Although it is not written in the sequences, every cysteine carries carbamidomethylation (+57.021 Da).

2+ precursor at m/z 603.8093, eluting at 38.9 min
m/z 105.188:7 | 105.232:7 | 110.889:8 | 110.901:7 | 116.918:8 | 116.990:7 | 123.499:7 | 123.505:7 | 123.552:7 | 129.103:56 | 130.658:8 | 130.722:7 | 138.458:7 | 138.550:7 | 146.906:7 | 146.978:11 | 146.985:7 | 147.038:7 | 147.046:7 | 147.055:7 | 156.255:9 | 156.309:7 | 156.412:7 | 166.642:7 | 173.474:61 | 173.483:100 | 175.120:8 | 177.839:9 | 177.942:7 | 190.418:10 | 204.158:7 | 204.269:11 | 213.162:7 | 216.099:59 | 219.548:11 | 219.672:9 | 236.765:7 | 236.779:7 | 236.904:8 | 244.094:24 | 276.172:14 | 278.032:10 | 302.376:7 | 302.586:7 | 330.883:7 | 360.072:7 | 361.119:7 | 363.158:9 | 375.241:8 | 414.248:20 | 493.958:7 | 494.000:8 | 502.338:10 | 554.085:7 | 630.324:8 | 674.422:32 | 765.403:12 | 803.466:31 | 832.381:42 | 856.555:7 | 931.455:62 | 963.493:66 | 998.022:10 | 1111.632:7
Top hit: FKVSDTDAPAR
Estimated confidence: almost certain
Mods: none | Calculated monoisotopic mass: 1205.6041 Da | Precursor mass error: -0.0 ppm | Backbone bonds with an ion: 5 of 10 | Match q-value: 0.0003 | Source protein: Methyl-accepting chemotaxis protein (DVU_0591, Q72EI7) | Protein's organism: Nitratidesulfovibrio vulgaris | Residues whose order the peaks leave open: F1-K2, S4-D5, T6-D7, A8-A10
Fragment annotation: 175.120 y1; 414.248 y4; 630.324 y6; 832.381 y8; 931.455 y9; 276.172 b2; 375.241 b3

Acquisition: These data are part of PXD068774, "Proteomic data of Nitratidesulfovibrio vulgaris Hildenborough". Sample from Nitratidesulfovibrio vulgaris str. Hildenborough. Recorded for this sample: strain: Hildenborough DSM 644; material: whole cell pellet; treatment: no sulfamethoxazole; dose: 0 µM; medium: hydrogen, acetate, sulfate; time: day 31, late stationary phase; extract: tryptic digest of crude extract. The protease here was trypsin. Fragmentation was carried out by HCD, with Orbitrap Fusion as the instrument.